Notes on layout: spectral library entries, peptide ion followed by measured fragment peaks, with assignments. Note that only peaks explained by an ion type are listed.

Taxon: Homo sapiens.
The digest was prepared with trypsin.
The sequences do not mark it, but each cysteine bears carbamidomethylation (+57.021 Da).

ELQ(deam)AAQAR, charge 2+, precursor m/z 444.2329
143.082,1.2 = int AA
158.094,2.2 = y1-NH3
173.094,1.0 = int Q(deam)A-CO
175.120,16.9 = y1
200.104,3.1 = int AQ
201.089,4.5 = int Q(deam)A
214.617,3.8 = y4-NH3^2+
215.140,53.0 = a2
223.132,2.4 = y4^2+
225.125,17.9 = b2-H2O
229.131,2.4 = y2-NH3
243.136,10.6 = b2
246.157,16.0 = y2
271.141,3.1 = int AAQ
314.173,1.4 = int LQ(deam)A
354.168,17.9 = b3-H2O
356.207,1.6 = y3-H2O
357.191,6.6 = y3-NH3
372.182,1.4 = b3
374.217,23.5 = y3
425.205,5.5 = b4-H2O
428.226,5.6 = y4-NH3
499.265,4.3 = y5-NH3
516.291,86.4 = y5
645.335,100.0 = y6
758.422,4.1 = y7
Reliability: 0.99

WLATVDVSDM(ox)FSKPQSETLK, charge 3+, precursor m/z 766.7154
147.112,14.8 = y1
157.133,3.8 = int LA-CO
159.091,36.7 = imm(W)
173.092,4.2 = int AT
173.128,12.6 = int TV-CO
185.128,4.4 = int LA
201.123,15.1 = int TV
215.102,5.4 = int VD
215.138,3.7 = int TL
226.117,4.1 = int PQ
272.175,96.3 = a2
300.169,24.9 = b2
316.149,9.0 = int TVD
361.244,3.3 = y3
371.205,7.1 = b3
387.187,7.6 = int ATVD
577.315,6.3 = y5
656.331,6.8 = y11^2+
784.408,3.6 = y7-H2O
802.429,84.1 = y7
930.519,8.9 = y8
990.986,9.0 = y18-H2O^2+
991.470,5.1 = y18-NH3^2+
1017.547,14.5 = y9
1164.609,4.2 = y10
1449.721,4.1 = y13-CH4SO
1513.728,34.6 = y13
1612.777,17.1 = y14
1663.816,19.3 = y15-CH4SO
1727.823,40.5 = y15
1927.922,36.0 = y17
1934.959,27.1 = y18-CH4SO
1998.962,100.0 = y18
Reliability: 0.99